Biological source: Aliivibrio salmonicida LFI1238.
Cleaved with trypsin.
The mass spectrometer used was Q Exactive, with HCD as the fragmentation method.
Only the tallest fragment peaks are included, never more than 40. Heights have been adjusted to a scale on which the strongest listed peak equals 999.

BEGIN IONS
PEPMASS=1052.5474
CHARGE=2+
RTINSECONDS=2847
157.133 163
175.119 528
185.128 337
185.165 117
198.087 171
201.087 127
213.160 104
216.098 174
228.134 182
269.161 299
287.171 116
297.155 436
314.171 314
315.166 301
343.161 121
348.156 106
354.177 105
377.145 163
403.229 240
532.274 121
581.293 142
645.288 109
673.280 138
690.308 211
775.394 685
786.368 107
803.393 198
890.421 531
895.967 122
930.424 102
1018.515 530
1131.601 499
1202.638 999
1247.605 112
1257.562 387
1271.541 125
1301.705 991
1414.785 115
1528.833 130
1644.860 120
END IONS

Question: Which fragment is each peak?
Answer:
  157.133 a2
  175.119 y1
  185.128 b2
  185.165 IV-CO internal
  201.087 AE internal
  213.160 IV internal
  228.134 NI internal
  314.171 b3
  315.166 KDA internal
  343.161 DNI internal
  348.156 AEF internal
  377.145 FDN internal
  403.229 y3
  532.274 y4
  673.280 b6-NH3
  690.308 b6
  775.394 y7
  786.368 b7-NH3
  803.393 b7
  890.421 y8
  895.967 y16++
  1018.515 y9
  1131.601 y10
  1202.638 y11
  1301.705 y12
  1414.785 y13
  1528.833 y14

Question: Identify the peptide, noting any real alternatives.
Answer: LAEFDNIVALKDATAELDR, firm